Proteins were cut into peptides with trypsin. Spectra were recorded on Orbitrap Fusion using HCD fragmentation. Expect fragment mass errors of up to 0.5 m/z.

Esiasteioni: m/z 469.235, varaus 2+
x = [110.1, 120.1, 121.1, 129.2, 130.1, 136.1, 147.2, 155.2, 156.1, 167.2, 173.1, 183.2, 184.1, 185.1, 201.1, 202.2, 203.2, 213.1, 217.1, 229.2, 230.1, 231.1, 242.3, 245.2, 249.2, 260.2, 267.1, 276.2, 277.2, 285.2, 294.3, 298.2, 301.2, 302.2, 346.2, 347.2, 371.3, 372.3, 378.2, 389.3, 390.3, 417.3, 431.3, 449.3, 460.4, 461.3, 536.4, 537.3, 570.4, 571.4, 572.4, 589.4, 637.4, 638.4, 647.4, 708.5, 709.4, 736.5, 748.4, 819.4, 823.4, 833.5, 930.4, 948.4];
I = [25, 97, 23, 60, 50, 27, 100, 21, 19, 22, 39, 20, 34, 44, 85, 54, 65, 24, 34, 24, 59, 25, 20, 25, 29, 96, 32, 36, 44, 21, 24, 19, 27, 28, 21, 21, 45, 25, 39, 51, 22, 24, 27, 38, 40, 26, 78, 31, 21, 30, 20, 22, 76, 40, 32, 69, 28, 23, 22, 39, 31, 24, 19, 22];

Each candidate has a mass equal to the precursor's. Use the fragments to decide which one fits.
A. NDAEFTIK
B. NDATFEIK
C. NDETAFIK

It is B, NDATFEIK.

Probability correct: 0.99
Annotation: Imm-F 120.1, y1-H2O 129.2, y1 147.2, b2-NH3 213.1, b2 230.1, y2-H2O 242.3, y2 260.2, b3 301.2, y3 389.3, parent-H2O 2+ 460.4, y4 536.4, y4 isotope 537.3, y5 637.4, y5 isotope 638.4, y6 708.5, y6 isotope 709.4, y7 823.4